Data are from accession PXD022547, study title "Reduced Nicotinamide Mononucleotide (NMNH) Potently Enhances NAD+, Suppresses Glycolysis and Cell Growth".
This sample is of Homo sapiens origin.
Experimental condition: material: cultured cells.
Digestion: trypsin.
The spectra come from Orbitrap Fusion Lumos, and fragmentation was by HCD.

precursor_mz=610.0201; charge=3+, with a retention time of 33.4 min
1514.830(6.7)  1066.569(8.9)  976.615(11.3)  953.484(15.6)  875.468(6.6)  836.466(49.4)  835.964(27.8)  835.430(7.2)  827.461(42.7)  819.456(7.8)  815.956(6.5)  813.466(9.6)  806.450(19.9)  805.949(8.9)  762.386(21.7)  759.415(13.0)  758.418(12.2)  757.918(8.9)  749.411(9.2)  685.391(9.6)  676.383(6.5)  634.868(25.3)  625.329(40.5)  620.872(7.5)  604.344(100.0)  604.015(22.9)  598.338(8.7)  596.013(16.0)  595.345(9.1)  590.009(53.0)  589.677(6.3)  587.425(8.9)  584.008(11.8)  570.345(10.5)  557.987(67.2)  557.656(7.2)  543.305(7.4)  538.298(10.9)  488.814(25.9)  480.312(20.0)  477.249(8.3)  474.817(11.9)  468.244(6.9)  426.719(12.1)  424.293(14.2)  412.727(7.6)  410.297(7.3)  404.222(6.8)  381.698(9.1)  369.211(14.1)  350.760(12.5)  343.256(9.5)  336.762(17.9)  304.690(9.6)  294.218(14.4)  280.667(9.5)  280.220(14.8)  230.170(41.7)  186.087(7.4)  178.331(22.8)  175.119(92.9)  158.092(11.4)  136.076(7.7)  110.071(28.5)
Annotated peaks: [(136.076, "imm(Y)"), (158.092, "y1-NH3"), (175.119, "y1"), (230.170, "intact tag"), (280.667, "y4^2"), (294.218, "b1^2"), (350.760, "b2^2"), (424.293, "b3^2"), (426.719, "y6^2"), (488.814, "b4^2"), (543.305, "y4-NH3"), (570.345, "b5^2"), (587.425, "b1"), (604.015, "parent-H2O^3"), (604.344, "parent-NH3^3"), (634.868, "b6^2"), (676.383, "b7-H2O^2"), (685.391, "b7^2"), (749.411, "b8^2"), (827.461, "b9^2"), (976.615, "b4")]
Possible peptides:
1) [TMT6plex]-K[TMT6plex]IFEYETQRR, 99%
Precursor mass error: -1.3 ppm
Bond coverage: 9 of 9
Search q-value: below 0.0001
Protein match: Emerin (EMD, P50402)
Residues: 37-46
Precursor neutral mass: 1827.038 Da
Residues whose order the peaks leave open: none